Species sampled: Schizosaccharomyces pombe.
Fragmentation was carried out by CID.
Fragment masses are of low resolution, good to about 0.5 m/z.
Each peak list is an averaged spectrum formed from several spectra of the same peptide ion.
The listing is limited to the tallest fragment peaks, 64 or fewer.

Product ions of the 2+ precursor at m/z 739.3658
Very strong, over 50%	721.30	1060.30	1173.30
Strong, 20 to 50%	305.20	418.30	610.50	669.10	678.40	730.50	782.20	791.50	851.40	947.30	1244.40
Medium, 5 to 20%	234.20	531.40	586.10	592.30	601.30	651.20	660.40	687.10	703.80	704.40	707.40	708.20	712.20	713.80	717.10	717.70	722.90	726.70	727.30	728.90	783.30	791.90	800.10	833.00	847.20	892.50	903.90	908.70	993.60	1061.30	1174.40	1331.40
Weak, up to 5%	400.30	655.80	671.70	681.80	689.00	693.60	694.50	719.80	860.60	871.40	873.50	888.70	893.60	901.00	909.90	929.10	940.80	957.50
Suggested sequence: C(pyrocam)DPETTLFLIASK (prob. 99%)
Modifications: cyclised carbamidomethylation on C1 | Cleavages seen: 10 of 12 | From protein: Glucose-6-phosphate isomerase (pgi1, P78917) | Location: 204-216 | Stretches of unproven order: C1-D2, P3-E4
Matched peaks:
  234.20 y2
  305.20 y3
  400.30 y4-18
  418.30 y4
  531.40 y5
  586.10 b5
  601.30 y11-18(2+)
  610.50 y11(2+)
  660.40 y6-18
  669.10 b6-18
  678.40 y6
  687.10 b6
  730.50 precursor-18(2+)
  782.20 b7-18
  783.30 b7-18 13C
  791.50 y7
  800.10 b7
  892.50 y8
  893.60 y8 13C
  947.30 b8
  993.60 y9
  1060.30 b9
  1061.30 b9 13C
  1173.30 b10
  1174.40 b10 13C
  1244.40 b11
  1331.40 b12